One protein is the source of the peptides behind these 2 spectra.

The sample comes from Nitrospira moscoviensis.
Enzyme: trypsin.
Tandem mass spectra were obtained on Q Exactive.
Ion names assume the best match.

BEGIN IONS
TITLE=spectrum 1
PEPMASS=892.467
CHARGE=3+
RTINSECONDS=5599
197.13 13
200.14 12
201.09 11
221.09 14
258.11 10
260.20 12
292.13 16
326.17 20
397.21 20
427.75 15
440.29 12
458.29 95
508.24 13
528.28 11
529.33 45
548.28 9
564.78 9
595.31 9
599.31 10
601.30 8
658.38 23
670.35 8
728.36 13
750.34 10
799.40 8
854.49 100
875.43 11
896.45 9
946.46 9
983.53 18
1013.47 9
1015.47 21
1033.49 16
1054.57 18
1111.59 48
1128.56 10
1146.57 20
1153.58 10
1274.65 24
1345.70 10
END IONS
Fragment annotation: 854.49 [y8]; 458.29 [y4]; 1111.59 [y11]; 529.33 [y5]; 1274.65 [y12]; 658.38 [y6]; 1015.47 [b10-H2O]; 397.21 [internal-AEPV]; 326.17 [internal-EPV]; 1146.57 [b11]; 1054.57 [y10]; 983.53 [y9]; 292.13 [internal-AYG]; 1033.49 [b10]; 427.75 [y8^2]; 221.09 [internal-YG]; 728.36 [b7]; 197.13 [internal-PV]; 508.24 [b10-H2O^2]; 260.20 [y2]; 200.14 [b2]; 440.29 [y4-H2O]; 875.43 [b8]; 528.28 [b5]; 201.09 [internal-AE]; 1128.56 [b11-H2O]; 1345.70 [y13]; 258.11 [internal-EQ]; 599.31 [b6]; 946.46 [b9]; 564.78 [b11-H2O^2]
Possible sequences:
1. AKEQAAEFASLLAAYGAEPVEAPTIK [0.99]

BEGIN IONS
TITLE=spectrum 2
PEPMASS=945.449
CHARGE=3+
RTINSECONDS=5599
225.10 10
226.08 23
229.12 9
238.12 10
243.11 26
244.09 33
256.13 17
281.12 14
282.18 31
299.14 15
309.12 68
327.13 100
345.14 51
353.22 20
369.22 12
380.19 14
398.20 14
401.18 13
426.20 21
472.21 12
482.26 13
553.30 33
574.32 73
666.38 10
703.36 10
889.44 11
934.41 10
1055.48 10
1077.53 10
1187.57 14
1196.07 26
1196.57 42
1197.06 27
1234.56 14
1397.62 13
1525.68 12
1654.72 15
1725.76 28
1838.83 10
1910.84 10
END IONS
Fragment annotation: 327.13 [b3-H2O]; 345.14 [b3]; 1196.57 [y23^2 isotope]; 244.09 [b2]; 553.30 [internal-PALAEA]; 282.18 [internal-PAL]; 1725.76 [y16]; 1196.07 [y23^2]; 243.11 [y2]; 226.08 [b2-H2O]; 426.20 [b4-H2O]; 353.22 [internal-PALA]; 1654.72 [y15]; 1187.57 [y23-NH3^2]; 1234.56 [y12]; 482.26 [internal-PALAE]; 401.18 [y4]; 1397.62 [y13]; 472.21 [y5]; 1525.68 [y14]; 934.41 [y9]; 225.10 [y2-H2O]; 1838.83 [y17]; 1055.48 [y20^2]
Possible sequences:
1. ENTVPALAEAIAEQYGSRPYMAAGTHS [0.99]

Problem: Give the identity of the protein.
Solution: uroporphyrinogen-III C-methyltransferase (hemD, A0A0K2GBE6).

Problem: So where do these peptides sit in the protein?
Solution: AKEQAAEFASLLAAYGAEPVEAPTIK (266-291), ENTVPALAEAIAEQYGSRPYMAAGTHS (495-521).

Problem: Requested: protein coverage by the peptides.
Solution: Covered: 53 of 521 residues = 10%.